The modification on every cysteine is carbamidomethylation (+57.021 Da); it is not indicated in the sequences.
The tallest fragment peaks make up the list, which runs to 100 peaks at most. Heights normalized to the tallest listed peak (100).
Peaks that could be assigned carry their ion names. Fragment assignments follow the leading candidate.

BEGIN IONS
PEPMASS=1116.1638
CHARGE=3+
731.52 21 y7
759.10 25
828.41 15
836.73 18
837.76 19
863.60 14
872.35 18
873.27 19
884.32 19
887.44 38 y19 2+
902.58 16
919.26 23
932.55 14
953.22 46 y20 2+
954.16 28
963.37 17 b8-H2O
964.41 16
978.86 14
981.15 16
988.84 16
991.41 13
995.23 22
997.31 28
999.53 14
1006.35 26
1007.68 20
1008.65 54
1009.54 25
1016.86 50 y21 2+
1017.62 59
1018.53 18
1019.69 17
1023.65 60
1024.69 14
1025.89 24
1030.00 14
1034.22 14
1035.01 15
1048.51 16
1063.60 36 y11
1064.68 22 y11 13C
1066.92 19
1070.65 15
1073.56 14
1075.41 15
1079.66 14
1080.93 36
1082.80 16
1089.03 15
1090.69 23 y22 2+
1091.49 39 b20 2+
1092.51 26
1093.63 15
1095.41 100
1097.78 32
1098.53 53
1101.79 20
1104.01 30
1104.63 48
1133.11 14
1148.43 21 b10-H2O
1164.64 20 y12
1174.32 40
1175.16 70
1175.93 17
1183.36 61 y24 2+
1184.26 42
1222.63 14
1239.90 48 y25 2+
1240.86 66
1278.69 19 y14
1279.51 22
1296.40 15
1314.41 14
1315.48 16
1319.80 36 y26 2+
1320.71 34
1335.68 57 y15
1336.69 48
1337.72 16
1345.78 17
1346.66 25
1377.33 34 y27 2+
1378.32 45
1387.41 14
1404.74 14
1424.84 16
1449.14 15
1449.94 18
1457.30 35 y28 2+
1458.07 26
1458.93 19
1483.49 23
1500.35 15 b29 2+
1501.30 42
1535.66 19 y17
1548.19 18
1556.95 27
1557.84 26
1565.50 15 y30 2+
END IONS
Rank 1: ESESCDCLQGFQMTHSLGGGTGSGMGTLLISK at M+1
ID confidence: low, 50%
Next best: ESESCDCLQ[+0.9840]GFQMTHSLGGGTGSGMGTLLISK [very low, 25%]; ESESCDCLQGFQ[+0.9840]MTHSLGGGTGSGMGTLLISK [very low, 10%]; none of these [very low, 15%]
Protein: Tubulin beta chain (CGI_10010163, K1PN21)
Residues: 123-154
Taxon: Magallana gigas
Measured neutral mass: 3345.470 Da (M+1 peak)

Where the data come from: Sample: Magallana gigas. Conditions of this sample: material: gill mitochondria; extract: phosphoprotein-enriched mitochondrial proteins. Proteins were proteolysed with trypsin. MS2 resolution: low (0.5 m/z tolerance).